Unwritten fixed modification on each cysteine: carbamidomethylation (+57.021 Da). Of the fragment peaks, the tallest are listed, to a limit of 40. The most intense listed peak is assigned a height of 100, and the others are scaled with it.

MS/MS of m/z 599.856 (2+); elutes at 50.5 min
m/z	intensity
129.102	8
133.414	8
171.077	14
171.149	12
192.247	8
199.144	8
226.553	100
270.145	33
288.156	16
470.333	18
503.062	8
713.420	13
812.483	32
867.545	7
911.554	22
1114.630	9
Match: STVVVNEPILK
Confidence in the match: 90%
Chemical formula: C54H95N13O17 | Monoisotopic mass: 1197.6969 Da | Intensity explained: 56% | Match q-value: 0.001 | From protein: NADH-quinone oxidoreductase subunit F (ENL60_01010, A0A832MVR2) | Location: 2-12 | Observed mass: 1197.697 Da | Order taken from the database: S1-V3, N6-E7, P8-K11
Ions assigned:
129.102	8	y1-H2O
133.414	8	unknown
171.077	14	b2-H2O
171.149	12	internal VV-CO
192.247	8	unknown
199.144	8	internal VV
226.553	100	unknown
270.145	33	b3-H2O
288.156	16	b3
470.333	18	y4
503.062	8	unknown
713.420	13	y6
812.483	32	y7
867.545	7	unknown
911.554	22	y8
1114.630	9	unknown

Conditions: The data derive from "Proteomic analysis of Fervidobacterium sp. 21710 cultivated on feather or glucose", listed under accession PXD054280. Recorded for this sample: organism: Fervidobacterium sp; strain: DSM 21710; genome: CP126500. The proteins were cleaved with trypsin. Note that the instrument was Orbitrap Exploris 480.